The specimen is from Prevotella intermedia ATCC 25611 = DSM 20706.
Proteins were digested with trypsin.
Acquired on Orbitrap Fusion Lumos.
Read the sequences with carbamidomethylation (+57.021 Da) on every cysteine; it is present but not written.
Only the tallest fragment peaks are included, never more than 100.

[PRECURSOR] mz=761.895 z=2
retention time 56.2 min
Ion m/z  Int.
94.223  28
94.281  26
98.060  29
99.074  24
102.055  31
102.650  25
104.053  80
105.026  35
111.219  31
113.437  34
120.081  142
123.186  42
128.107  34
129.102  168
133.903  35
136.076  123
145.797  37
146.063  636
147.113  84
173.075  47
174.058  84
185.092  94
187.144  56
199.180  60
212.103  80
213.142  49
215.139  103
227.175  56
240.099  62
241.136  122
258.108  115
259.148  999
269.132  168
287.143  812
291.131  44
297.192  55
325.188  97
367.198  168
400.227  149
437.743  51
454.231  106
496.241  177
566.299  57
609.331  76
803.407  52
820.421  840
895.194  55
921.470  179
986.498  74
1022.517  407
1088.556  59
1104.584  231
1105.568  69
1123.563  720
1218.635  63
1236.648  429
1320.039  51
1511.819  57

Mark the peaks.
147.113 [y1], 367.198 [y3], 496.241 [y4], 609.331 [y5], 820.421 [y7], 921.470 [y8], 1022.517 [y9], 1123.563 [y10], 1236.648 [y11], 174.058 [b1], 287.143 [b2], 400.227 [b3], 129.102 [y1-H2O], 1218.635 [y11-H2O], 269.132 [b2-H2O], 146.063 [a1], 259.148 [a2], 187.144 [int. LT-CO], 199.180 [int. IL-CO], 212.103 [int. PN], 215.139 [int. LT], 227.175 [int. IL], 325.188 [int. PNI], 454.231 [int. PNIE], 102.055 [imm(E)], 104.053 [imm(M)], 136.076 [imm(Y)]

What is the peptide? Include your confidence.
1) (ac)-MILTTTPNIEGYK	0.99